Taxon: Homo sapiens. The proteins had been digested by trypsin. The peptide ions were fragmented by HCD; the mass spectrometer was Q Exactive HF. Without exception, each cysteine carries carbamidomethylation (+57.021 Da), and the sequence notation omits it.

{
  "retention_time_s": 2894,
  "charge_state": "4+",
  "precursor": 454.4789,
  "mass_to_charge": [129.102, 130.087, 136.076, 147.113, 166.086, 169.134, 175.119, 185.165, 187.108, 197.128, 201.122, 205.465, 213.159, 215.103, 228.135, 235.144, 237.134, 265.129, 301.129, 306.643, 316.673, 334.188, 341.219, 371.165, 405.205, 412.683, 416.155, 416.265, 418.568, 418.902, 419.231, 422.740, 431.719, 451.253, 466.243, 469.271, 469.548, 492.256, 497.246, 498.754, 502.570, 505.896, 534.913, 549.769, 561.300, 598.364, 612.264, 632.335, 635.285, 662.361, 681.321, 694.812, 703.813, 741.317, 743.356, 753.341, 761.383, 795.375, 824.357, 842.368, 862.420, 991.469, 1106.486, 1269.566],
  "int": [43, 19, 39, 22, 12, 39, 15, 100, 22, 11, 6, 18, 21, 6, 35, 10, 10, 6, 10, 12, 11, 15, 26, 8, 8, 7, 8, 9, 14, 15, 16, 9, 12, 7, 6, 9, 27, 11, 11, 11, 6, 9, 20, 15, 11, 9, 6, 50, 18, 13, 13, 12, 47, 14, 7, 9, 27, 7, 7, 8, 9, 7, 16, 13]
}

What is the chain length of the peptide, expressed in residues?
A total of 15 residues.

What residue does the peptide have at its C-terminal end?
Lysine [K].

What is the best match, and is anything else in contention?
{"LVPVHYDETEAEREK": "firm"}

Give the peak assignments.
147.113	y1
561.300	y4
632.335	y5
316.673	y5++
761.383	y6
862.420	y7
431.719	y7++
991.469	y8
1106.486	y9
1269.566	y10
635.285	y10++
703.813	y11++
469.548	y11+++
753.341	y12++
502.570	y12+++
534.913	y13+++
213.159	b2
129.102	y1-H2O
130.087	y1-NH3
743.356	y6-H2O
694.812	y11-H2O++
185.165	a2
169.134	internal VP-CO
197.128	internal VP
237.134	internal VH
301.129	internal HY
334.188	internal PVH
416.155	internal HYD
741.317	internal PVHYDE
136.076	imm Y

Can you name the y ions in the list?
y1, y4, y5, y6, y7, y8, y9, y10, y11, y12 and y13.

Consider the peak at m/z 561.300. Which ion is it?
Peak at m/z 561.300, assigned y4: the last 4 residues (EREK), charge 1+.